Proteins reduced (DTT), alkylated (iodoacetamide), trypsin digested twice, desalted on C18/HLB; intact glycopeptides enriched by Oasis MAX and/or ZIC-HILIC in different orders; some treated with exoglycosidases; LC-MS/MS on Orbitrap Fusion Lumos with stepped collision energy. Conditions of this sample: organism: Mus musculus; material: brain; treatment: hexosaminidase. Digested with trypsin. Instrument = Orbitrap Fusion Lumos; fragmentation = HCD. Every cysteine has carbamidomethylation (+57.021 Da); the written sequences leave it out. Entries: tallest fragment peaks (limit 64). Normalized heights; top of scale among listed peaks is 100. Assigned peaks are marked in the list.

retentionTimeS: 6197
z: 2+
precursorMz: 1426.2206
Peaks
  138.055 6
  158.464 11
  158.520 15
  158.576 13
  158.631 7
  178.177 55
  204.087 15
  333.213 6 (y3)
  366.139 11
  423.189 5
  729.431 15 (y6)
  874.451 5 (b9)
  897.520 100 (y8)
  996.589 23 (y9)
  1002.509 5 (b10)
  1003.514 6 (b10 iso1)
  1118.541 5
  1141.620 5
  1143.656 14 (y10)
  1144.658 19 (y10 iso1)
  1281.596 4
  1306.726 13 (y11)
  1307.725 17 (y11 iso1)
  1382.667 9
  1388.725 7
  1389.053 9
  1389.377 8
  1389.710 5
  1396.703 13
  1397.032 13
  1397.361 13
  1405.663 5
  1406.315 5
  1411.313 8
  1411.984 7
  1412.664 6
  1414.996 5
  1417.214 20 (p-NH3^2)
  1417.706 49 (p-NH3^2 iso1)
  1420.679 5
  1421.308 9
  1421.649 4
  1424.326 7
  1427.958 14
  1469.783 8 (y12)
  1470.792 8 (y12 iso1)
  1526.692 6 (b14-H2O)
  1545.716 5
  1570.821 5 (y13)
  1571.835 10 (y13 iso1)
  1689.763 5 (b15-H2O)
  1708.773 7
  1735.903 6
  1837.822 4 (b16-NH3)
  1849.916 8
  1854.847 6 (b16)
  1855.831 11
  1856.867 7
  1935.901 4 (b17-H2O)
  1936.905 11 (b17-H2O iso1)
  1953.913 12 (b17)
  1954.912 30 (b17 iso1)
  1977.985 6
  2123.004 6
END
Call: IVSSASTDLQDYTYYFVPAPWLSVK selected as M+1 (confidence 65%); IVSSASTDLQ[+0.9840]DYTYYFVPAPWLSVK (confidence 15%); other (confidence 20%)